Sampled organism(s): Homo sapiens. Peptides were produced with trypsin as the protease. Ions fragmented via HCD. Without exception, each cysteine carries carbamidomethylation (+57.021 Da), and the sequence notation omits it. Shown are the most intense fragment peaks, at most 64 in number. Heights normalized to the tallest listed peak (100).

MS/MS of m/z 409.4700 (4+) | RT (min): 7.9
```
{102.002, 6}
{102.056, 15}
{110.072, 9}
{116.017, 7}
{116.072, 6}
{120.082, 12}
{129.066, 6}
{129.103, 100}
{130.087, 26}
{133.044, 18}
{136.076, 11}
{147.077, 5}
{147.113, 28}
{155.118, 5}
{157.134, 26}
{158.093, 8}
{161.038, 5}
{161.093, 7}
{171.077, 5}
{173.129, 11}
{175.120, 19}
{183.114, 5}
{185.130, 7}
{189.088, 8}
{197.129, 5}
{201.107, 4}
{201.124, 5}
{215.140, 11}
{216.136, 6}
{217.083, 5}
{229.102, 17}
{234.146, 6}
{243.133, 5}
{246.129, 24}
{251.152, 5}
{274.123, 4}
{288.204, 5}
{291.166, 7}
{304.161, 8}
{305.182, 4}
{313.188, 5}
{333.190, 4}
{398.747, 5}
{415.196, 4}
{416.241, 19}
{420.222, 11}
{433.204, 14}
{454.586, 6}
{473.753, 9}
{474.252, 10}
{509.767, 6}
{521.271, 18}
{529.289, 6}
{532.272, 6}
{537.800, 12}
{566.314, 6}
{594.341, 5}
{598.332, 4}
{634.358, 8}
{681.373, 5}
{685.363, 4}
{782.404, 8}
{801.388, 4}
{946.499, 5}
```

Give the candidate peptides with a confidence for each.
CLSSLKDERIQASK
Estimated probability: 99%
Other possibilities: none found

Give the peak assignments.
imm(E) 102.056
y1-H2O 129.103
y1-NH3 130.087
a1 133.044
y1 147.113
y2-H2O 216.136
y2 234.146
a2 246.129
b2 274.123
y3 305.182
int IQA 313.188
y7 2+ 416.241
y12 3+ 454.586
y8 2+ 473.753
y8 2+ M+1 474.252
y9 2+ 537.800
y10 2+ 594.341
y12 2+ 681.373
y8 946.499

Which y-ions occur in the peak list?
y1, y2, y3, y7, y8, y9, y10 and y12.

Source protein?
6-phosphogluconate dehydrogenase, decarboxylating (PGD, P52209), residues 289 to 302.

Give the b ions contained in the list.
b2.

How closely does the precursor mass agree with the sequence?
Calculated m/z: 409.4687; error: +3.1 ppm.